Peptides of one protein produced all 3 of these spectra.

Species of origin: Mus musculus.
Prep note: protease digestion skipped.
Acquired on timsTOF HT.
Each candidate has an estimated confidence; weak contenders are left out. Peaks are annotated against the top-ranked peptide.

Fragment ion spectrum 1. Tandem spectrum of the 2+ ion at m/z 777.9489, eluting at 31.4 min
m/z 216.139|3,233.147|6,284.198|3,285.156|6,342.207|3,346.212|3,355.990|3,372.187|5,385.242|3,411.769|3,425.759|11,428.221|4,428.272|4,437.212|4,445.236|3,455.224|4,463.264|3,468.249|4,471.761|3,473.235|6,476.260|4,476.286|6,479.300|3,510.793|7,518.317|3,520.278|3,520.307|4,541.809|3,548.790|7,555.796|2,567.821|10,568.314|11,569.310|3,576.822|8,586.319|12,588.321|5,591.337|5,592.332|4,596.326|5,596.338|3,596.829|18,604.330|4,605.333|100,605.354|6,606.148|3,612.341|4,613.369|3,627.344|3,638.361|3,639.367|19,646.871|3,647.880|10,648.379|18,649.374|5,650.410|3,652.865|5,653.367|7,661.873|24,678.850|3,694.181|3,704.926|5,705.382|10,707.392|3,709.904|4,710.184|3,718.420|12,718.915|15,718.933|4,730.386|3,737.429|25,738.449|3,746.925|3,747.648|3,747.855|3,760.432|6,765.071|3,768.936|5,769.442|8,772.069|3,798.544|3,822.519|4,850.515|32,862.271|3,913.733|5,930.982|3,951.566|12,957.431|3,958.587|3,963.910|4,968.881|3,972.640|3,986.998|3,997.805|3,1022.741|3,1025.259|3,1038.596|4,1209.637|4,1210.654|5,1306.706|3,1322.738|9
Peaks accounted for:
m/z 233.147: y2
m/z 604.330: y6
m/z 705.382: y7
m/z 638.361: b6
m/z 737.429: b7
m/z 850.515: b8
m/z 425.759: b8++
m/z 951.566: b9
m/z 476.286: b9++
m/z 1038.596: b10
m/z 576.822: b11++
m/z 605.333: b12++
m/z 1322.738: b13
m/z 661.873: b13++
m/z 718.420: b14++
m/z 385.242: y4-H2O
m/z 586.319: y6-H2O
m/z 510.793: b10-H2O++
m/z 567.821: b11-H2O++
m/z 568.314: b11-NH3++
m/z 596.326: b12-H2O++
m/z 596.829: b12-NH3++
m/z 652.865: b13-H2O++
m/z 653.367: b13-NH3++
m/z 709.904: b14-NH3++
m/z 822.519: a8
m/z 768.936: prec-H2O++
m/z 769.442: prec-NH3++
m/z 284.198: internal AVI
m/z 285.156: internal NGL
m/z 372.187: internal SNGL
Putative IDs:
1. PVVRDAVITSNGLLT	near certain, 99%

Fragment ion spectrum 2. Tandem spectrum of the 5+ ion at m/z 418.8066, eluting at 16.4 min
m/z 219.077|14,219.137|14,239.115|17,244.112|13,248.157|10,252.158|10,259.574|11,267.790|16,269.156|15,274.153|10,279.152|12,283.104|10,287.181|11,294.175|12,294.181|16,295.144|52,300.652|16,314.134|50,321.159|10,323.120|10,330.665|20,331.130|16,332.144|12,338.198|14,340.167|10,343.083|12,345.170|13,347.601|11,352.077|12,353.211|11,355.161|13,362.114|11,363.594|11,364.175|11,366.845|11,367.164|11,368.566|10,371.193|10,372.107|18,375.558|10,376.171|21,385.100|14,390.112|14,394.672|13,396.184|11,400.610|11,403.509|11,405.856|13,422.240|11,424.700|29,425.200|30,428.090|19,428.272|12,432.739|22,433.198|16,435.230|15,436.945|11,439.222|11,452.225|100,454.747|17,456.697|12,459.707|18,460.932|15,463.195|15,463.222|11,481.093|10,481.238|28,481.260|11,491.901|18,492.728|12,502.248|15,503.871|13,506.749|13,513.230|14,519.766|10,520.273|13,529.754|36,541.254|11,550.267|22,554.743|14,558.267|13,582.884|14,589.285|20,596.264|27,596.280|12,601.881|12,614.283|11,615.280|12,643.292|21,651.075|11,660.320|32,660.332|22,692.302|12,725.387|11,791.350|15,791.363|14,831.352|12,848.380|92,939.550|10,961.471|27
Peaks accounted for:
m/z 452.225: y3
m/z 589.285: y4
m/z 295.144: y4++
m/z 660.320: y5
m/z 330.665: y5++
m/z 791.363: y6
m/z 396.184: y6++
m/z 848.380: y7
m/z 424.700: y7++
m/z 961.471: y8
m/z 481.238: y8++
m/z 321.159: y8+++
m/z 366.845: y9+++
m/z 615.280: y10++
m/z 491.901: y12+++
m/z 643.292: y5-NH3
m/z 831.352: y7-NH3
m/z 541.254: y9-NH3++
m/z 332.144: internal GHH
m/z 376.171: internal HHT
m/z 513.230: internal PFMH
m/z 425.200: y7++ 13C
Putative IDs:
1. ALGHHTPFMHLGMAHNYR	near certain, 99%

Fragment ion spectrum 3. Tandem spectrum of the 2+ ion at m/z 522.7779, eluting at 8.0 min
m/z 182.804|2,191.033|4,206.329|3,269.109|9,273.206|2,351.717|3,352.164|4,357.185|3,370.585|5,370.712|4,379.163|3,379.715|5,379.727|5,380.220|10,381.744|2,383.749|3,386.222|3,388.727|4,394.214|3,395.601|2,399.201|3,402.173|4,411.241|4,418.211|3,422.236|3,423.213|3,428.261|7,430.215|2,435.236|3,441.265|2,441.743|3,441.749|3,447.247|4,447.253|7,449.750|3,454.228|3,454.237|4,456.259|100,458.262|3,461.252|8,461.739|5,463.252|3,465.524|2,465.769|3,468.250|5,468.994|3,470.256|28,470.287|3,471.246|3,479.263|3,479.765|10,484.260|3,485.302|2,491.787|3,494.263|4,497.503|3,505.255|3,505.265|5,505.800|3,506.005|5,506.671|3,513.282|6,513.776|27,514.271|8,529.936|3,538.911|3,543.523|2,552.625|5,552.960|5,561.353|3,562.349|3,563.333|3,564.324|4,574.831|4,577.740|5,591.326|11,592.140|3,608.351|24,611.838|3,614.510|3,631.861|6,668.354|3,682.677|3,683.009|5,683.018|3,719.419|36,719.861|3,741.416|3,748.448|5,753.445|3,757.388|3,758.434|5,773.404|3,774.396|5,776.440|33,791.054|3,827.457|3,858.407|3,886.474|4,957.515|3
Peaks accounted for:
m/z 269.109: y2
m/z 454.228: y4
m/z 773.404: y6
m/z 886.474: y7
m/z 494.263: y8++
m/z 428.261: b4
m/z 591.326: b5
m/z 719.419: b6
m/z 776.440: b7
m/z 388.727: b7++
m/z 470.256: b8++
m/z 435.236: y7-NH3++
m/z 411.241: b4-NH3
m/z 758.434: b7-H2O
m/z 379.715: b7-H2O++
m/z 461.252: b8-H2O++
m/z 461.739: b8-NH3++
m/z 563.333: a5
m/z 748.448: a7
m/z 513.776: prec-H2O++
m/z 514.271: prec-NH3++
m/z 561.353: internal LRYK
Putative IDs:
1. GTLRYKGYS	near certain, 99%

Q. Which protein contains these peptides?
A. Alpha-aminoadipic semialdehyde synthase, mitochondrial (Aass, Q99K67).

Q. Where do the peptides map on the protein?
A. ALGHHTPFMHLGMAHNYR (172-189), PVVRDAVITSNGLLT (442-456), GTLRYKGYS (723-731).

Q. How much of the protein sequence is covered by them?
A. 42 of 926 residues (5%).